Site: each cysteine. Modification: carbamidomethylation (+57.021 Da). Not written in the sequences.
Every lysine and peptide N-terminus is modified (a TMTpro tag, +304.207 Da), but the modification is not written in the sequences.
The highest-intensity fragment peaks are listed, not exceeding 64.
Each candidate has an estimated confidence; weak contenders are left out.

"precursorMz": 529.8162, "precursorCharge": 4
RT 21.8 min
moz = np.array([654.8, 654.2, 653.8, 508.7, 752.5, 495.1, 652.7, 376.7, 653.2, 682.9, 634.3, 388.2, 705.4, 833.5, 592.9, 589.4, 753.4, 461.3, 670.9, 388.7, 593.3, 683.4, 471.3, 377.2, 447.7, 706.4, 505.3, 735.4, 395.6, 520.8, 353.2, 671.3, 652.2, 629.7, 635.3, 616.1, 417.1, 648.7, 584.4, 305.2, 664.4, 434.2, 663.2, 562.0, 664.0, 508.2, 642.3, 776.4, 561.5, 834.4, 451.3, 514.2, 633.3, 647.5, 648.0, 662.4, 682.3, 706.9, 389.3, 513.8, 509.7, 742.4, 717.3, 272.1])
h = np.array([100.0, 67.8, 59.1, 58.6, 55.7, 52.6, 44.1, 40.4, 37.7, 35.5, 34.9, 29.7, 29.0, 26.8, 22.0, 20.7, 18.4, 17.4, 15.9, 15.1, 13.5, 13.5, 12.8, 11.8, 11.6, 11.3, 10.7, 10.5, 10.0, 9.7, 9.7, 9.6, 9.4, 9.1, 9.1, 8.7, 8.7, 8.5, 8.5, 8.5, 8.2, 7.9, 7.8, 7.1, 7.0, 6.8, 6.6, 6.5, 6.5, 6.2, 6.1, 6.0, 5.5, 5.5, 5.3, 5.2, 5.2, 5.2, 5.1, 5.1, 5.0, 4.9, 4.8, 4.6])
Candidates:
  EAEAAGVKPAGVRPR [0.99]
Formula: C80[13C]14H160N24[15N]4O26 | Calculated mass: 2115.2410 Da | Matched intensity: 34% | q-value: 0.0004 | Source protein: Ankyrin repeat and SAM domain-containing protein 1A (ANKS1A, Q92625) | Residues: 390-404 | Residues whose order the peaks leave open: P9-A10, G11-R13, P14-R15
Identified fragments:
y2	272.1
y5	584.4
y7	752.5
y7^2+	376.7
y8^2+	592.9
y10^2+	670.9
y12^3+	495.1
b1	434.2
b2	505.3
b3	634.3
b4	705.4
b5	776.4
b6	833.5
b8^2+	682.9
b3 iso1	635.3
y7 iso1	753.4
b6 iso1	834.4

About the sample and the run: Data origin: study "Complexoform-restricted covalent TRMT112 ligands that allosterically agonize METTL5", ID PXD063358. The analysed material came from Homo sapiens. The sample: strain: Ramos; material: cells; extract: streptavidin enrichment of probe-labelled proteins (protein-directed ABPP); method: TMT multiplex, MS3, Orbitrap; multiplexed conditions: DMSO or competitors FWG-1A, FWG-1B, FWG-2A, FWG-2B (50 µM, 3 h) followed by alkyne probes FWG-3A, FWG-3B, FWG-4A, FWG-4B (10 µM, 1 h); fraction: 07. Digestion enzyme: trypsin. Note that fragmentation was by CID. The fragment scans are low resolution (about ±0.5 m/z).